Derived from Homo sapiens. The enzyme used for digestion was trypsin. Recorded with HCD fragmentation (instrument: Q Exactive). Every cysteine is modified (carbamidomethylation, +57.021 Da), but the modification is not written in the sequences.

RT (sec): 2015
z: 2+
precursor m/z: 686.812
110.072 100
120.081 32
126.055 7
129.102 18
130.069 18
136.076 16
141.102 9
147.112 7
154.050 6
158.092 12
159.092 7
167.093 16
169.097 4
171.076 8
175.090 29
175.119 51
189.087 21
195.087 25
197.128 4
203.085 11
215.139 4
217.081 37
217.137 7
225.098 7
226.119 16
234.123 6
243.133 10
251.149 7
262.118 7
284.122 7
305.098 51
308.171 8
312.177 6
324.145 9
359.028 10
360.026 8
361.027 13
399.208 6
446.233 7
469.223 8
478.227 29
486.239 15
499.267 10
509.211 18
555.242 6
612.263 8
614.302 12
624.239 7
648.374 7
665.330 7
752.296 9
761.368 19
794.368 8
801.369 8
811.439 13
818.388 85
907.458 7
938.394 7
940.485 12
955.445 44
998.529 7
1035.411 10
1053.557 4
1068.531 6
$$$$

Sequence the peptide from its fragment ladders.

The precursor appears at m/z 686.812 with charge 2+; its neutral mass is 1371.609 Da.

y series, reading in from the C-terminus, initial value water plus a proton (19.018):
y1 175.119: +156.101 = R
y2 312.177: +137.058 = H
y3 399.208: +87.031 = S
y4 486.239: +87.031 = S
y5 614.302: +128.063 = Q
y6 761.368: +147.066 = F
y7 818.388: +57.020 = G
y8 955.445: +137.057 = H
y9 1068.531: +113.086 = L/I
From the final y ion to the whole peptide (MH+): 304.09 = an open gap

b ions read from the N-terminal end; the starting point is a proton (1.007):
b(n) 305.098: +304.091 = an open gap
b(n) 555.242: +250.144 = a gap that may be H + L/I (this step gives no order)
b(n) 612.263: +57.021 = G

These steps get as far as <gap 304.091>LHGFQSSHR, leaving the gaps open. Leu and Ile weigh the same, so both are written L.

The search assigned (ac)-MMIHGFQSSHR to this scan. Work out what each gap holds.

304.091: (ac)-MM, 304.092 by calculation
Calculated mass 1371.618 Da; observed 1371.609 Da.

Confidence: probable, 90%
Fragment matches: 110.072 imm(H) | 120.081 imm(F) | 158.092 y(1)-NH3 | 167.093 HG-CO internal | 175.119 y(1) | 195.087 HG internal | 225.098 SH internal | 251.149 IH internal | 305.098 b(2) | 308.171 IHG internal | 312.177 y(2) | 399.208 y(3) | 478.227 y(8)++ | 486.239 y(4) | 555.242 b(4) | 612.263 b(5) | 614.302 y(5) | 761.368 y(6) | 801.369 y(7)-NH3 | 818.388 y(7) | 955.445 y(8) | 1068.531 y(9)